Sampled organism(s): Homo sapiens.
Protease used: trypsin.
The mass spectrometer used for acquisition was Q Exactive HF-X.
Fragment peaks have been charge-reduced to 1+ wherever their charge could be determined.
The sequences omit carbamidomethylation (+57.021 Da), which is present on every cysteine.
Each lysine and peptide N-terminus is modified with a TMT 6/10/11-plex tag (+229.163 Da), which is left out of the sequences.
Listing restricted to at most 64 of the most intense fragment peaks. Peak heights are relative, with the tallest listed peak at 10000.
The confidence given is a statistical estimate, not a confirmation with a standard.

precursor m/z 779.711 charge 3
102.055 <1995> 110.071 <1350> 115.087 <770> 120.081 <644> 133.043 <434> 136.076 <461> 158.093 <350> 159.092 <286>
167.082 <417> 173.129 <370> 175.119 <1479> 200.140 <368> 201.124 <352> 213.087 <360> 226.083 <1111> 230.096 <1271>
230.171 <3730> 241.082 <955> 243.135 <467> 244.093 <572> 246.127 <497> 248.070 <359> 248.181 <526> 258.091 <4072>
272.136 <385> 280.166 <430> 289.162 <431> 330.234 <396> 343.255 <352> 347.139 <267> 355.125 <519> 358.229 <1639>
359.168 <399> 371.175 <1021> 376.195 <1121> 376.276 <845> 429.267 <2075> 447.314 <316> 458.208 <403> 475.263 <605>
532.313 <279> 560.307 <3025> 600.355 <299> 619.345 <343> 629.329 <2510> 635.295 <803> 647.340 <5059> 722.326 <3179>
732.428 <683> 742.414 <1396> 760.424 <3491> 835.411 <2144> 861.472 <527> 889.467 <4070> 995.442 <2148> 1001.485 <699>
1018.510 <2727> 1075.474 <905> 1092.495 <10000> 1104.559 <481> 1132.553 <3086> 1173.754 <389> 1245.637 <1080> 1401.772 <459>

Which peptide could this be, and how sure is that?
QAMSLEENLPCISCVSNR (0.99)

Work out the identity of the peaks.
y_1 at 175.119, y_2 at 289.162, y_3 at 376.195, y_4 at 475.263, y_5 at 635.295, y_6 at 722.326, y_7 at 835.411, y_8 at 995.442, y_9 at 1092.495, b_1 at 358.229, b_2 at 429.267, b_3 at 560.307, b_4 at 647.340, b_5 at 760.424, b_6 at 889.467, b_7 at 1018.510, b_8 at 1132.553, b_9 at 1245.637, y_1-NH3 at 158.093, y_2-NH3 at 272.136, y_3-NH3 at 359.168, y_9-NH3 at 1075.474, b_4-H2O at 629.329, b_5-H2O at 742.414, b_7-NH3 at 1001.485, a_1 at 330.234, a_3 at 532.313, a_4 at 619.345, a_5 at 732.428, a_6 at 861.472, a_8 at 1104.559, int. SL-CO at 173.129, int. SL at 201.124, int. EN-H2O at 226.083, int. PC-CO at 230.096, int. LE at 243.135, int. EN at 244.093, int. SC at 248.070, int. PC at 258.091, int. SCV at 347.139, int. LPC at 371.175, int. PCIS at 458.208, immonium E at 102.055, immonium C(cam) at 133.043, cleaved tag at 230.171

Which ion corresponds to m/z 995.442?
The signal at m/z 995.442 is annotated y_8: the last 8 residues (CISCVSNR), charge 1+.